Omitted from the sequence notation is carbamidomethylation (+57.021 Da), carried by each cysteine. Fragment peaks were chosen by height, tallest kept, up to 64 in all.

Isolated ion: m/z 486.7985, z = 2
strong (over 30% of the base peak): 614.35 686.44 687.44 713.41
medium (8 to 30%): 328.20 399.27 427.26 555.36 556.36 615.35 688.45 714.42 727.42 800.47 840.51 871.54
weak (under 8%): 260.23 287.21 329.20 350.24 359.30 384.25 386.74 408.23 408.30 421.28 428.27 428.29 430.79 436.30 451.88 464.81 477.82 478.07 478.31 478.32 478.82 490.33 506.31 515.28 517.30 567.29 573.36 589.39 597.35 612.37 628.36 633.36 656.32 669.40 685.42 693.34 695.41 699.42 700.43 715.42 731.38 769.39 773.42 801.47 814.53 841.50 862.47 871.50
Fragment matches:
* 260.23 = y2 +KL
* 359.30 = y3 +V
* 490.33 = y4 +M
* 589.39 = y5 +V
* 686.44 = y6 +P
* 814.53 = y7 +K
* 871.54 = y8 +G
* 287.21 = b3 +TGK
* 384.25 = b4 +P
* 614.35 = b6 +VM
* 713.41 = b7 +V
* 669.40 = y6-NH3
* 597.35 = b6-NH3
* 695.41 = b7-H2O
* 685.42 = a7
* 615.35 = b6 M+1
* 687.44 = y6 M+1
* 714.42 = b7 M+1
Peptide matches:
  TGKPVMVKL [confident]
PTMs: none
Elemental formula: C44H81N11O11S
Theoretical neutral mass: 971.5838 Da
Bond coverage: 7 of 8
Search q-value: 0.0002
From protein: Small nuclear ribonucleoprotein F (SNRPF, P62306)
Organism: Homo sapiens
Measured neutral mass: 971.582 Da

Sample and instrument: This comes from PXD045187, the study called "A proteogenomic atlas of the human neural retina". The sample is from Homo sapiens. The sample: material: neural retina; clinical group: healthy (no visual impairment). Proteins were digested with chymotrypsin. The instrument was timsTOF Pro 2. Expect fragment mass errors of up to 0.5 m/z.